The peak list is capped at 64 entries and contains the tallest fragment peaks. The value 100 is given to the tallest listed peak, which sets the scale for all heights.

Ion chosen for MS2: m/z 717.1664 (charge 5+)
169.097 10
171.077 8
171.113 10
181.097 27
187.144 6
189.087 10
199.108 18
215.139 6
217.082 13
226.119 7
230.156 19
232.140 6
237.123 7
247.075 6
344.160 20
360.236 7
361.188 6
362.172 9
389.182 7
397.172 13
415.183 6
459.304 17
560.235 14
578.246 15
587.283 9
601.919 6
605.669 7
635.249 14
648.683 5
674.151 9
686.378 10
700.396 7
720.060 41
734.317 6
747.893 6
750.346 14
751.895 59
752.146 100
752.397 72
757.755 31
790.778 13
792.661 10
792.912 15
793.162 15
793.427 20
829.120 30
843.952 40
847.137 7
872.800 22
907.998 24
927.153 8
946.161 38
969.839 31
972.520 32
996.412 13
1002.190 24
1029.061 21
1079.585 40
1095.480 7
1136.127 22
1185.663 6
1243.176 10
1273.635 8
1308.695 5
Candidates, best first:
#1 TDPTYPAGYMDVITLEKTGEFFRLVYDVKGR 0.99
Chemical formula: C164H249N39O49S
Monoisotopic mass: 3580.7912 Da
Matched intensity: 67%
Backbone bonds with an ion: 20 of 30
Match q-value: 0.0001
Protein match: Small ribosomal subunit protein eS4 (RpS4, P41042)
Location: 78-108
Organism: Drosophila melanogaster
Precursor neutral mass: 3580.796 Da
Residues whose order the peaks leave open: T1-D2, P3-T4, G19-E20, F21-D27, G30-R31
Peak annotations: {"y2+": 232.140, "y3+": 360.236, "y4+": 459.304, "y4++": 230.156, "y11++": 700.396, "y13++": 793.427, "y14++": 843.952, "y15++": 907.998, "y15+++": 605.669, "y16++": 972.520, "y16+++": 648.683, "y17++": 1029.061, "y17+++": 686.378, "y18++": 1079.585, "y18+++": 720.060, "y19++": 1136.127, "y19+++": 757.755, "y20++": 1185.663, "y20+++": 790.778, "y21++": 1243.176, "y21+++": 829.120, "y22++": 1308.695, "y22+++": 872.800, "y23+++": 927.153, "y24+++": 946.161, "y25+++": 969.839, "y26+++": 1002.190, "b2+": 217.082, "b4+": 415.183, "b5+": 578.246, "b4-H2O+": 397.172, "b5-H2O+": 560.235, "a2+": 189.087, "PA internal": 169.097, "PT-CO internal": 171.113, "PT-H2O internal": 181.097, "IT-CO internal": 187.144, "PT internal": 199.108, "IT internal": 215.139, "PAG internal": 226.119, "MD internal": 247.075, "PTY-H2O internal": 344.160, "PTY internal": 362.172, "YPAG internal": 389.182, "PTYPAG internal": 587.283, "PAGYMD internal": 635.249}

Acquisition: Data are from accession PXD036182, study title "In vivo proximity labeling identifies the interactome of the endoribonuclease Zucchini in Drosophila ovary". The sample analysed here came from Drosophila melanogaster. Sample conditions: material: ovary; genotype: transgenic Zucchini-TurboID; treatment: bait: Zucchini-TurboID; extract: streptavidin-enriched biotinylated peptides. Protease: trypsin. Instrument and fragmentation method: Orbitrap Eclipse, HCD.